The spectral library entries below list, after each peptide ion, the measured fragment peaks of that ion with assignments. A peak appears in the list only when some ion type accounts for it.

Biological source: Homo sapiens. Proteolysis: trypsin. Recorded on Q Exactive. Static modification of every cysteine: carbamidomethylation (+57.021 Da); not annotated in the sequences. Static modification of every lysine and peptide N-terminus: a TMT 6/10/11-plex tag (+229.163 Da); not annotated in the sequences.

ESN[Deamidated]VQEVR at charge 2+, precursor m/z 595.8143
112.087:12 (imm R-NH3)
158.092:29 (y1-NH3)
175.119:100 (y1)
228.134:7 (int VQ)
230.170:68 (intact tag)
257.160:11 (y2-NH3)
258.107:11 (int QE)
274.186:66 (y2)
331.217:23 (a1)
357.175:11 (int VQE)
359.212:39 (b1)
418.250:6 (a2)
446.243:14 (b2)
561.270:98 (b3)
630.355:79 (y5)
660.338:43 (b4)
745.383:9 (y6)
760.399:6 (a5)
788.394:14 (b5)
832.415:16 (y7)
889.445:9 (a6)
917.439:16 (b6)
Match confidence: 99%